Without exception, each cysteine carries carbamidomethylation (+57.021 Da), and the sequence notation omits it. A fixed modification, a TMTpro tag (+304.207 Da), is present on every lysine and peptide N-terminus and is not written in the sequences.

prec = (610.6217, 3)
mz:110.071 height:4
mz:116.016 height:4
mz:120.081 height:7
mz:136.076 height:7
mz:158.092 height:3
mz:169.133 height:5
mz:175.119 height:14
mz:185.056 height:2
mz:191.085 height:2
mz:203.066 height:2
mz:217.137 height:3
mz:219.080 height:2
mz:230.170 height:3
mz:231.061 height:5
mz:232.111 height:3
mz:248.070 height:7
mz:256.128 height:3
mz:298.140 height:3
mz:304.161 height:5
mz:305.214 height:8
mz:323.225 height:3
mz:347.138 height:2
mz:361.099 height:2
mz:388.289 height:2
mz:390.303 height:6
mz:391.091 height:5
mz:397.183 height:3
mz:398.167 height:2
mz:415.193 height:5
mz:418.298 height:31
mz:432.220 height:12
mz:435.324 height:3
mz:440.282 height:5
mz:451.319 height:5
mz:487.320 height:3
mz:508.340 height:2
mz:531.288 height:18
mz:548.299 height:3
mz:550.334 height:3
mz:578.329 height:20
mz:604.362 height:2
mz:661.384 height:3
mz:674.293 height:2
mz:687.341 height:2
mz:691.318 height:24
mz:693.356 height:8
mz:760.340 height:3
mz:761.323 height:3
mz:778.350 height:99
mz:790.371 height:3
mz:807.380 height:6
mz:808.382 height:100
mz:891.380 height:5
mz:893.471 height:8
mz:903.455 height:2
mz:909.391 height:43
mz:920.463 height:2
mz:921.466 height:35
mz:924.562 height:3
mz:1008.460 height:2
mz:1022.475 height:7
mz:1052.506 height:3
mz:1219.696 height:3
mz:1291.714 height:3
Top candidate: LCN[+0.9840]DLMSCVQER, probability 99%
PTMs: deamidation on N3
Molecular formula: C67[13C]7H125N19[15N]2O26S3
Explained intensity: 83%
Bonds covered: 11 of 11
Organism: Rattus norvegicus
Measured neutral mass: 1828.843 Da
Stretches of unproven order: none
Peak annotations:
y1: 175.119
y2: 304.161
y3: 432.220
y4: 531.288
y5: 691.318
y6: 778.350
y7: 909.391
y8: 1022.475
b1: 418.298
b2: 578.329
b3: 693.356
b4: 808.382
b5: 921.466
b6: 1052.506
y1-NH3: 158.092
y3-NH3: 415.193
y5-NH3: 674.293
y6-H2O: 760.340
y6-NH3: 761.323
y7-H2O: 891.380
b4-H2O: 790.371
b5-H2O: 903.455
a1: 390.303
a2: 550.334
a5: 893.471
int(MS-CO): 191.085
int(N[+0.9840]D-CO): 203.066
int(MS): 219.080
int(N[+0.9840]D): 231.061
int(SC): 248.070
int(SCV): 347.138
int(CN[+0.9840]D): 391.091
cleaved tag: 305.214

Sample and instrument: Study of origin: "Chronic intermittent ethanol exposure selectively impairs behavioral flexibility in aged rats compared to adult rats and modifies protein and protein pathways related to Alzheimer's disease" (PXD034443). The sample originates from Rattus norvegicus. Conditions of this sample: material: hippocampus; time: young adult (8 weeks old at start); tmt mix: ethanol gavage and water gavage rats; fraction: 18. Enzyme used for proteolysis: trypsin. Acquisition was done on Q Exactive HF.